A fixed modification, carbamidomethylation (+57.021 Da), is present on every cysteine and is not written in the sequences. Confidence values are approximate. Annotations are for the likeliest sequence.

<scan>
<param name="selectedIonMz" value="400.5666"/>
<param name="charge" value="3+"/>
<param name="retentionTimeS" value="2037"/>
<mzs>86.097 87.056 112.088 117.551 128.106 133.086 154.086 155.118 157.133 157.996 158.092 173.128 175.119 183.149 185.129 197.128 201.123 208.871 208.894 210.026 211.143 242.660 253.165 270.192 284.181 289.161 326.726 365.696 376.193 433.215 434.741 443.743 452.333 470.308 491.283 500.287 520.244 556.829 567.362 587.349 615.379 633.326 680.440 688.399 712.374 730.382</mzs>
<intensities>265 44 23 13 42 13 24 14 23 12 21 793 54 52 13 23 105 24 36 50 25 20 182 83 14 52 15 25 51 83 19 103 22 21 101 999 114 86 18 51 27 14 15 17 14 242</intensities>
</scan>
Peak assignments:
175.119 y1
289.161 y3
376.193 y4
433.215 y5
520.244 y6
633.326 y7
730.382 y8
365.696 y8(2+)
443.743 y9(2+)
500.287 y10(2+)
556.829 y11(2+)
201.123 b2
470.308 b4
567.362 b5
284.181 b5(2+)
680.440 b6
158.092 y1-NH3
712.374 y8-H2O
434.741 y9-H2O(2+)
491.283 y10-H2O(2+)
173.128 a2
183.149 int. PL-CO
211.143 int. PL
270.192 int. LR
86.097 imm(L/I)
112.088 imm(R-NH3)
Leading candidate: SLLRPLSGSGGR - very high, 99%
Modifications: none | Calculated mass: 1198.6782 Da | Error: -0.2 ppm | Share of listed intensity explained: 84% | Bonds covered: 10 of 11 | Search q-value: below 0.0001

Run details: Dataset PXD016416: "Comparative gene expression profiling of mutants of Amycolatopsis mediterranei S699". The sample material stems from Amycolatopsis mediterranei S699. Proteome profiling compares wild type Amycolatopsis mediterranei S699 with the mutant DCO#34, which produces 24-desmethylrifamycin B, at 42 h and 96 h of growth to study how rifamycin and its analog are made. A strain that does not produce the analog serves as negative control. Recorded for this sample: material: cells. Proteolytic enzyme: trypsin. Mass spectrometer used: Q Exactive.